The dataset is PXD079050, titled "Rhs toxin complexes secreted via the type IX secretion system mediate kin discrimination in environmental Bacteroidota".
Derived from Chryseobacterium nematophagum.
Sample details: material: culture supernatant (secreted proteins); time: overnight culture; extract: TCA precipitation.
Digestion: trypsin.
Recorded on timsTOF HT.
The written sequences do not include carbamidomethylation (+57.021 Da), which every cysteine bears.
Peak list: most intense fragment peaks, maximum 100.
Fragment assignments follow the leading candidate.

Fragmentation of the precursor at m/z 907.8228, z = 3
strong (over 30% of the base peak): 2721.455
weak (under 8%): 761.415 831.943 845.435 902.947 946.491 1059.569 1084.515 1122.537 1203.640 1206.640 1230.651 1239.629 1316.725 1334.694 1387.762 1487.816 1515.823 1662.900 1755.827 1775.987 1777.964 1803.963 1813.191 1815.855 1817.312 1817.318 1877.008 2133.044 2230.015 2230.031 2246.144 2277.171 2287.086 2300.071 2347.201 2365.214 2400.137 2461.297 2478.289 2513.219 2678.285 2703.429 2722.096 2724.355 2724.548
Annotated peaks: {"845.435": "y8", "946.491": "y9", "1059.569": "y10", "1206.640": "y11", "1334.694": "y12", "2461.297": "y22", "1203.640": "b10", "1316.725": "b11", "1387.762": "b12", "1515.823": "b13", "1662.900": "b14", "831.943": "b14(2+)", "1775.987": "b15", "1877.008": "b16", "2365.214": "b21", "2478.289": "b22", "2347.201": "b21-H2O", "1230.651": "b22-H2O(2+)", "1487.816": "a13", "2721.455": "precursor"}
Putative peptide: IFLRDDDKSLIAQFLTNGTESIPK
Chance of being right: 0.90
Formula: C122H197N31O39
Calculated monoisotopic mass: 2720.4385 Da
Precursor mass error: +3.0 ppm
Backbone bonds with an ion: 10 of 23
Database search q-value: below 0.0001
Organism: Chryseobacterium nematophagum